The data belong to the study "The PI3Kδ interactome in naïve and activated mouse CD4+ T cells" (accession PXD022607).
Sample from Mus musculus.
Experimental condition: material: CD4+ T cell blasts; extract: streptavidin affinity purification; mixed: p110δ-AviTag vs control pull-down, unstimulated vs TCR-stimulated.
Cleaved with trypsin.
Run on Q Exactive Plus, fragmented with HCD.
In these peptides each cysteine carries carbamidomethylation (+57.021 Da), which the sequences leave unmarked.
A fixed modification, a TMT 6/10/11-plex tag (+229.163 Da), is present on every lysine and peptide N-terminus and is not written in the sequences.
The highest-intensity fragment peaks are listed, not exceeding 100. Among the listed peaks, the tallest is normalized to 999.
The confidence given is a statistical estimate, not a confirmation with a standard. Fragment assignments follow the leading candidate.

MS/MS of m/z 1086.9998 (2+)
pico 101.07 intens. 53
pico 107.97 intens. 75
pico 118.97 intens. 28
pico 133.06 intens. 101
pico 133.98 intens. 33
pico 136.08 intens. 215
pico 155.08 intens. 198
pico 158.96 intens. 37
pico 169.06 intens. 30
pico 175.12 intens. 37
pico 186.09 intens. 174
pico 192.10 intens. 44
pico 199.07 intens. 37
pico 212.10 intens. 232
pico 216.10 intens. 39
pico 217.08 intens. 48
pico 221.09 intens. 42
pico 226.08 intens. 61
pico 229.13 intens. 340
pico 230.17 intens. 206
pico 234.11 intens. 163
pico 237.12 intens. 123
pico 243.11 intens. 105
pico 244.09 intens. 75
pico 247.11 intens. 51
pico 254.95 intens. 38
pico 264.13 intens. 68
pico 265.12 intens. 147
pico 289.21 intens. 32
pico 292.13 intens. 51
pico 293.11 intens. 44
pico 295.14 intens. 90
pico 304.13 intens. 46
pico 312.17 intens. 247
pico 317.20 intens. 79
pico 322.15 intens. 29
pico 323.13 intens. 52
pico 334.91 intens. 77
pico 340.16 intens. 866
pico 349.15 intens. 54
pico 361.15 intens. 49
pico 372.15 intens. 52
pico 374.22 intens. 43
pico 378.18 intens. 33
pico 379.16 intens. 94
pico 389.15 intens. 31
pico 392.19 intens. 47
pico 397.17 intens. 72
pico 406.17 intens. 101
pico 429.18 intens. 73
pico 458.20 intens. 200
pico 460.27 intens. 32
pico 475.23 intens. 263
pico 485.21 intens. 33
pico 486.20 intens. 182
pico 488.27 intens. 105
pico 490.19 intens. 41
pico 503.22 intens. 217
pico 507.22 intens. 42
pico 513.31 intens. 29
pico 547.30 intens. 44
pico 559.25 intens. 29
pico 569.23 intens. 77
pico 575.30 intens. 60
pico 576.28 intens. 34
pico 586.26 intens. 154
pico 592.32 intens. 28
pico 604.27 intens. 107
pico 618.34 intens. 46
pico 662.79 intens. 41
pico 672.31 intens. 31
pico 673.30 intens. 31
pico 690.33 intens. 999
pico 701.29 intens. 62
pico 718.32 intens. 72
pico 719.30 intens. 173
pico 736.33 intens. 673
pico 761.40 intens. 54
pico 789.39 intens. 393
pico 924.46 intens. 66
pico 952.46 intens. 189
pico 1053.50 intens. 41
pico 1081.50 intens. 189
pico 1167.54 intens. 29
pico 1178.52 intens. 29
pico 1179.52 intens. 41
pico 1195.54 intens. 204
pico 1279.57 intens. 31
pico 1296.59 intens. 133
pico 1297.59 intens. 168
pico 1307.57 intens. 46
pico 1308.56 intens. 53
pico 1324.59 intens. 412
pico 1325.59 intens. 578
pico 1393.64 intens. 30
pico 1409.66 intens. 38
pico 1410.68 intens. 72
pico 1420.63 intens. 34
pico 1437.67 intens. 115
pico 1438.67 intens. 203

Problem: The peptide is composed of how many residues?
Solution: Residues: 18.

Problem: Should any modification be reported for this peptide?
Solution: Modifications to report: none.

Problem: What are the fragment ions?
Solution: 690.33: b5, 340.16: int(PGGQ), 736.33: y7, 1325.59: b10 isotope, 1324.59: b10, 789.39: b6, 212.10: int(PGG), 503.22: int(PGGQY), 136.08: immonium Y, 230.17: whole tag, 1195.54: b9, 952.46: b7, 1081.50: b8, 719.30: y7-NH3, 1297.59: a10 isotope, 234.11: y2, 1296.59: a10, 1437.67: b11, 604.27: int(PGGQYT), 488.27: b3, 243.11: int(GGQ), 133.06: y1, 406.17: int(GGQY), 379.16: y3-H2O, 317.20: b1, 397.17: y3, 718.32: y7-H2O, 924.46: a7, 575.30: b4, 761.40: a6, 349.15: int(GQY), 101.07: immonium Q, 217.08: y2-NH3, 1307.57: b10-NH3, 547.30: a4, 374.22: b2, 507.22: y4-H2O, 1179.52: b9-NH3 isotope, 1053.50: a8, 216.10: y2-H2O, 1420.63: b11-NH3, 289.21: a1, 460.27: a3, 673.30: b5-NH3, 672.31: b5-H2O, 1167.54: a9, 1178.52: b9-NH3

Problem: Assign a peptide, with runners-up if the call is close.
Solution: SGNSDVYENEIPGGQYTN
Probability: 0.99

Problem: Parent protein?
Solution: Pyruvate carboxylase, mitochondrial (Pc, Q05920), residues 856 to 873 (other genes whose proteins hold it: 1).

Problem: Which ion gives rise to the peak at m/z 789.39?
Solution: The ion observed at m/z 789.39 is b6. It represents the first 6 residues (SGNSDV), charge 1+.